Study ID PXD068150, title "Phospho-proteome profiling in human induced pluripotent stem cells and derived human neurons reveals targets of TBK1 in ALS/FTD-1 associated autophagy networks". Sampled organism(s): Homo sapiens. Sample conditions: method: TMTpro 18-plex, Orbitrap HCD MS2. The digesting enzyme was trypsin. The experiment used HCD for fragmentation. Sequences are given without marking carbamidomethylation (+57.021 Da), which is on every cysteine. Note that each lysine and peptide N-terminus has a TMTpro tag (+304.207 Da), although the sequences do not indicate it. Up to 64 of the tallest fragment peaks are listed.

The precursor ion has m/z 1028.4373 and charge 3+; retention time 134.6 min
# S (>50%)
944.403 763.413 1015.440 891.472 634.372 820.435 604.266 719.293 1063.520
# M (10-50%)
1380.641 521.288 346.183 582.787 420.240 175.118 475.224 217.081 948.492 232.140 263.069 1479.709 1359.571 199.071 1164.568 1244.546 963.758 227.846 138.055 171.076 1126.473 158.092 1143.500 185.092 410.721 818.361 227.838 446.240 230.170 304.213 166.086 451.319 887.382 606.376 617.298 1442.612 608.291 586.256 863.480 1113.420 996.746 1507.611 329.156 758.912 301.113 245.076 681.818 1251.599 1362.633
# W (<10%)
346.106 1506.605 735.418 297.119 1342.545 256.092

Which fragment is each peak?
mz,ion
158.092,y_1-NH3
175.118,y_1
199.071,int(DT-H2O)
217.081,int(DT)
232.140,y_2
245.076,int(DE)
263.069,int(M(+15.99)D)
301.113,int(ENG)
329.156,y_3-NH3
346.183,y_3
420.240,b_1
475.224,y_4
521.288,b_2
586.256,y_5-H2O
604.266,y_5
606.376,a_3
634.372,b_3
719.293,y_6
735.418,a_4
763.413,b_4
818.361,y_7
820.435,b_5
863.480,a_6
887.382,y_8-H3PO4
891.472,b_6
944.403,y_9-H3PO4
948.492,b_7
1015.440,y_10-H3PO4
1063.520,b_8
1113.420,y_10
1143.500,y_11-H3PO4
1164.568,b_9
1244.546,y_12-H3PO4
1251.599,b_10
1359.571,y_13-H3PO4
1362.633,b_11-H2O
1380.641,b_11
1479.709,b_12
1506.605,y_14-H3PO4
1507.611,y_14-H3PO4 13C

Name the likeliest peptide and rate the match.
DTLEGAGDTSEVM(+15.99)DTQAGS(+79.97)VDEENGR (99%)

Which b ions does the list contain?
b1, b2, b3, b4, b5, b6, b7, b8, b9, b10, b11 and b12.

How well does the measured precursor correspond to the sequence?
m/z (calc) = 1028.4367; error = +0.6 ppm.

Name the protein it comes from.
Set1/Ash2 histone methyltransferase complex subunit ASH2 (ASH2L, Q9UBL3), residues 83 to 108.

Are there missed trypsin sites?
It has none.